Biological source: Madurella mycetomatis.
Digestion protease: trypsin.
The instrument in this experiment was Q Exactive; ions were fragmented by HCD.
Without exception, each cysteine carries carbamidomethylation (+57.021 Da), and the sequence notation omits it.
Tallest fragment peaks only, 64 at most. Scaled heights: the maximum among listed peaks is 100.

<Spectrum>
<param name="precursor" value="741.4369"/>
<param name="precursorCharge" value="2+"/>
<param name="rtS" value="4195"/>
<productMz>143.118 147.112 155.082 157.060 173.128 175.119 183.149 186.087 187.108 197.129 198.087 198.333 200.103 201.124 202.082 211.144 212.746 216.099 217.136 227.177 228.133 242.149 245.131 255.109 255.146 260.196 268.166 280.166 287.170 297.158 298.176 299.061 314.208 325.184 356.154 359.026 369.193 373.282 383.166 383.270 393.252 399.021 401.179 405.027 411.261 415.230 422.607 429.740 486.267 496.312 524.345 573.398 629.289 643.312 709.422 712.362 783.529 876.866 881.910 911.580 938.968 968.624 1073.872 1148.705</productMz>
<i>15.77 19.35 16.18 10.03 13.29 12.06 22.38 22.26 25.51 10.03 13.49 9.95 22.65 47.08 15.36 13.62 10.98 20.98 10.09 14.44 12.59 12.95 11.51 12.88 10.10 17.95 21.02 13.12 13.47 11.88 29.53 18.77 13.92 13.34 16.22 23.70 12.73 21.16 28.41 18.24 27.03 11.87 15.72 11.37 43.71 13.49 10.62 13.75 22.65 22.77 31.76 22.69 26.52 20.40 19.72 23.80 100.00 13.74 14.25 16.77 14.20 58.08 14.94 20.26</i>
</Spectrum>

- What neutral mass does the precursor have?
  It comes to 1480.859 Da, via (m/z − 1.00728) × 2.

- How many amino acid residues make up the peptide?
  Residue count: 16.

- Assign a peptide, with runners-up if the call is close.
  AGASGGIGQPLSLLLK (near certain, 99%)

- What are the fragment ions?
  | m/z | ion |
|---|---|
| 147.11 | y1 |
| 260.20 | y2 |
| 373.28 | y3 |
| 573.40 | y5 |
| 783.53 | y7 |
| 911.58 | y8 |
| 968.62 | y9 |
| 200.10 | b3 |
| 401.18 | b6 |
| 383.17 | b6-H2O |
| 198.09 | GAS-H2O internal |
| 202.08 | SGG internal |
| 216.10 | GAS internal |
| 228.13 | GGI internal |
| 280.17 | PLS-H2O internal |
| 298.18 | PLS internal |
| 314.21 | LSL internal |
| 411.26 | PLSL internal |
| 524.35 | PLSLL internal |

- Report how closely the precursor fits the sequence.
  With a calculated m/z of 741.4379, the error comes to -1.4 ppm.

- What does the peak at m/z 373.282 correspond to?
  m/z 373.282 is identified as y3, representing the last 3 residues (LLK), charge 1+.

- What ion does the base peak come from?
  At m/z 783.529 the ion is y7, which denotes the last 7 residues (PLSLLLK), charge 1+.

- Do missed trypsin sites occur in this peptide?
  Missed sites: 0.